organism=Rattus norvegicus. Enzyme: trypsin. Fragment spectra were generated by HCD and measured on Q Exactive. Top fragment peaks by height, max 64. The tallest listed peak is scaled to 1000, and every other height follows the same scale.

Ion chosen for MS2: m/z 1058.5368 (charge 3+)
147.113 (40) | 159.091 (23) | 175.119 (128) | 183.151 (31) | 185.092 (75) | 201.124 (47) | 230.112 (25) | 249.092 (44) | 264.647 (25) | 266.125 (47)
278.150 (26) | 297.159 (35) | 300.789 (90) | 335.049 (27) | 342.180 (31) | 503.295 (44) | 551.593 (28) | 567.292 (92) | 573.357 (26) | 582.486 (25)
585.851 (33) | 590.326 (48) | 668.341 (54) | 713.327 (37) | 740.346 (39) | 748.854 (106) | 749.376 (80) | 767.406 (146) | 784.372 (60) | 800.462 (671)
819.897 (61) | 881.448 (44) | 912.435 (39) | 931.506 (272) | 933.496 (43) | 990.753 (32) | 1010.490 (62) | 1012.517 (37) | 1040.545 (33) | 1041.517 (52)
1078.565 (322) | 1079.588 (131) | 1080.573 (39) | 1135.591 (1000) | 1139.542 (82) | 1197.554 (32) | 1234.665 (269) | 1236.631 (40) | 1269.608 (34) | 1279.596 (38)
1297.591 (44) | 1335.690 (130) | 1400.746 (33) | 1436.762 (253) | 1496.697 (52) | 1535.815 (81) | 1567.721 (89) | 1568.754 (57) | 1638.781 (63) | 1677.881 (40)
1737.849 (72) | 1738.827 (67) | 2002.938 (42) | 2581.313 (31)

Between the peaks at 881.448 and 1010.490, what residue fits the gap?
A residue mass of 129.043, that of glutamate (E), matches the observed gap of 129.042.

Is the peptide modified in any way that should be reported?
No, nothing to report.

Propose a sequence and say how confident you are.
1) HQSTITVNEEGTQAAAVTTVGFMPLSTQVR, 99%

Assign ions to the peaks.
175.119 y1, 201.124 internal TV, 230.112 internal TQ, 266.125 b2, 342.180 internal QAAA, 503.295 y4, 567.292 b5, 590.326 y5, 668.341 b6, 713.327 b13 2+, 740.346 b14-NH3 2+, 748.854 b14 2+, 767.406 b7, 784.372 b15 2+, 800.462 y7, 819.897 b16 2+, 881.448 b8, 931.506 y8, 1010.490 b9, 1078.565 y9, 1135.591 y10, 1139.542 b10, 1234.665 y11, 1269.608 a12, 1279.596 b12-H2O, 1297.591 b12, 1335.690 y12, 1436.762 y13, 1496.697 b14, 1535.815 y14, 1567.721 b15, 1638.781 b16, 1677.881 y16, 1737.849 b17